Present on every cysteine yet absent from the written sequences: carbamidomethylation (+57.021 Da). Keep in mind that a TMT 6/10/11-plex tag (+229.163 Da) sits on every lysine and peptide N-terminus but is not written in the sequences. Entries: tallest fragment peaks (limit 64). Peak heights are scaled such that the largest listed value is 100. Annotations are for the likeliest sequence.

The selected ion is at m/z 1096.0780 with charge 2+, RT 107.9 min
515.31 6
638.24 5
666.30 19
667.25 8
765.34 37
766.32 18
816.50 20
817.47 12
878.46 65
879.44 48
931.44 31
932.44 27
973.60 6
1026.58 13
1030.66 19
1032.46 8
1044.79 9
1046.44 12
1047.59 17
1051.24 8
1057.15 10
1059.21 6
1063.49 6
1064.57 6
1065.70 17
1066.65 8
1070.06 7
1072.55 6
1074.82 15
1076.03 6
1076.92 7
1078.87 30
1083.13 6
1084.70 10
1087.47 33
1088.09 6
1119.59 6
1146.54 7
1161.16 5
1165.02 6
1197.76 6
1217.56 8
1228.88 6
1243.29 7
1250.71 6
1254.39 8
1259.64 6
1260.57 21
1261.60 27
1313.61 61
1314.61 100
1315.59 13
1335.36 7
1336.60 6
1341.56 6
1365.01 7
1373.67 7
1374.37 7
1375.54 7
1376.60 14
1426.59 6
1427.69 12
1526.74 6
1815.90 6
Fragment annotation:
515.31  y4
816.50  y7
931.44  y8
1046.44  y9
1313.61  y12
1426.59  y13
666.30  b3
765.34  b4
878.46  b5
1032.46  b7
1260.57  b9
638.24  a3
667.25  b3 M+1
766.32  b4 M+1
817.47  y7 M+1
ID: FCEVIPGLN(deam)DTAENLLR 0.95
Modifications: deamidation on N9
Chemical formula: C93[13C]4H156N23[15N]O31S
Monoisotopic mass: 2190.1194 Da
Precursor mass error: +10.1 ppm
Cleavages seen: 8 of 16
Precursor neutral mass: 2190.141 Da

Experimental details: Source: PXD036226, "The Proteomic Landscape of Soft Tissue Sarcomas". The sample material stems from Homo sapiens. Recorded for this sample: material: formalin-fixed paraffin-embedded tumour tissue; clinical group: soft tissue sarcoma; mixed: 10 sarcoma patient samples plus pooled reference; fraction: high-pH fraction 04. Cleaved with trypsin. Instrument and fragmentation method: Orbitrap Fusion Lumos, CID. Fragment tolerance: 0.5 m/z.